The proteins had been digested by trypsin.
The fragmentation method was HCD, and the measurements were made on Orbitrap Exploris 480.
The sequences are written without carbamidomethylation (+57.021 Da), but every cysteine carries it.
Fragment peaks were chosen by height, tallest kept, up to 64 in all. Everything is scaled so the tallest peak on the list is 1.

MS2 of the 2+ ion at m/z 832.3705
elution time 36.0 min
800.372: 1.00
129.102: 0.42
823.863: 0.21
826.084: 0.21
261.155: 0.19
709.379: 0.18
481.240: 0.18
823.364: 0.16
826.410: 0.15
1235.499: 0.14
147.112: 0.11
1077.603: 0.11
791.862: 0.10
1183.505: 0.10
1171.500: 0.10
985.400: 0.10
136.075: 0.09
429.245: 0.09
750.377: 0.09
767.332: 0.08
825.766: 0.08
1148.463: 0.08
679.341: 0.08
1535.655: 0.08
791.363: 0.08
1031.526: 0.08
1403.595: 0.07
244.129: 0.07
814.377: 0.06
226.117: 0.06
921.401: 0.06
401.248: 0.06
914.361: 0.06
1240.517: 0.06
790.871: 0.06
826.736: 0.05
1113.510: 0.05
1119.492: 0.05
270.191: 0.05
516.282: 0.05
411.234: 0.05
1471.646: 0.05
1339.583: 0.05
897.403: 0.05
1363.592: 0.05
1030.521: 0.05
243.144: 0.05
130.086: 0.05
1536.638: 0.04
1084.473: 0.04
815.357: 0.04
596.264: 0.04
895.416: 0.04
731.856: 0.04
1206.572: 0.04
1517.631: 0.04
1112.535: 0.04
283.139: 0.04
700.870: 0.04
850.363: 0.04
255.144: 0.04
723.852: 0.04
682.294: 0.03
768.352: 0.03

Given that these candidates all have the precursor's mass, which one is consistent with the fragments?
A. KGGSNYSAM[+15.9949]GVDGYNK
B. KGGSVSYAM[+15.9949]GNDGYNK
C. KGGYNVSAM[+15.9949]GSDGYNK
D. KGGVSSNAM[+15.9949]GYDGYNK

KGGSVSYAM[+15.9949]GNDGYNK, labeled B. Totals of matched b and y ions: 10 for A, 20 for B, 10 for C and 14 for D.

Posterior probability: 0.99
Identified fragments:
m/z 147.112: y1
m/z 261.155: y2
m/z 481.240: y4
m/z 596.264: y5
m/z 767.332: y7
m/z 914.361: y8
m/z 985.400: y9
m/z 1148.463: y10
m/z 1235.499: y11
m/z 1535.655: y15
m/z 243.144: b3
m/z 429.245: b5
m/z 516.282: b6
m/z 679.341: b7
m/z 750.377: b8
m/z 897.403: b9
m/z 1183.505: b12
m/z 1240.517: b13
m/z 1403.595: b14
m/z 1517.631: b15
m/z 129.102: y1-H2O
m/z 130.086: y1-NH3
m/z 244.129: y2-NH3
m/z 850.363: y8-CH4SO
m/z 921.401: y9-CH4SO
m/z 1084.473: y10-CH4SO
m/z 1171.500: y11-CH4SO
m/z 1471.646: y15-CH4SO
m/z 226.117: b3-NH3
m/z 411.234: b5-H2O
m/z 1339.583: b14-CH4SO
m/z 401.248: a5
m/z 800.372: p-CH4SO^2
m/z 823.364: p-H2O^2
m/z 823.863: p-NH3^2
m/z 136.075: imm. Y